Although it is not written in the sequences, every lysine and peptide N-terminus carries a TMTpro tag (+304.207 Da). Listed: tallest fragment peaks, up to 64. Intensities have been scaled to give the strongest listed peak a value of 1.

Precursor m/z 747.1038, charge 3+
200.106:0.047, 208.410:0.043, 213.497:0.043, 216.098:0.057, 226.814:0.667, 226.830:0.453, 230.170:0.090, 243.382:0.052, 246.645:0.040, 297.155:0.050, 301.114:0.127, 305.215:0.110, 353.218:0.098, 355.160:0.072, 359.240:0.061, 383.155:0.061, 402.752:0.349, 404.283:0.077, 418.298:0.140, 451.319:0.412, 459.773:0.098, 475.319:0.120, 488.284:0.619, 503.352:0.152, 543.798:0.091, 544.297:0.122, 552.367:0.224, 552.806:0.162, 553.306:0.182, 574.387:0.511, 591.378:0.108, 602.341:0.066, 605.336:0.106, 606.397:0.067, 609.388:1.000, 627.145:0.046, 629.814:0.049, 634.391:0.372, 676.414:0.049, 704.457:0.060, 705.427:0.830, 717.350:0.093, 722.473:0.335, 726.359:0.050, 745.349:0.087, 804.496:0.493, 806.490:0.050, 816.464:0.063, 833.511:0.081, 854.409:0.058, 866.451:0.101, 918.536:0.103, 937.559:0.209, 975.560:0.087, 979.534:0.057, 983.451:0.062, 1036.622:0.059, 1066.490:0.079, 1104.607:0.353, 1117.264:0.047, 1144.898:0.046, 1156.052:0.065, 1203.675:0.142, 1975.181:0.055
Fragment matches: 451.319 y1 +K; 552.367 y2 +T; 609.388 y3 +G; 722.473 y4 +L; 937.559 y6 +SQ; 1036.622 y7 +V; 475.319 b2 +GL; 574.387 b3 +V; 705.427 b4 +M; 804.496 b5 +V; 918.536 b6 +N; 975.560 b7 +G; 1104.607 b8 +E; 1203.675 b9 +V; 591.378 y3-H2O; 704.457 y4-H2O; 833.511 y5-NH3; 216.098 SQ internal; 301.114 NGE internal; 305.215 intact tag
Interpretation: GLVMVNGEVVSQLGTK
Conf.: secure, 98%
Alternatives: n/a
Molecular formula: C86[13C]14H173N21[15N]4O29S | Precursor mass error: -0.3 ppm | Share of listed intensity explained: 50% | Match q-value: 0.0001 | Protein: Pseudouridylate synthase (rsuA2, Q6MLP0) | Location: 31-46 | Neutral mass: 2238.290 Da
Probable co-eluting peptide: NWFNLMM(ox)EHQDDLAR (3+, m/z 747.36): 359.240 y3; 605.336 b2; 717.350 y6; 854.409 y7; 866.451 b4; 979.534 b5; 983.451 y8

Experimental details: Taxon: Bdellovibrio bacteriovorus HD100. Sample conditions: strain: HD100 and K-12 MG1655; material: cell pellet; genotype: wild type; medium: Ca/HEPES buffer. Protein digestion was performed with trypsin. Spectra from Orbitrap Fusion Lumos.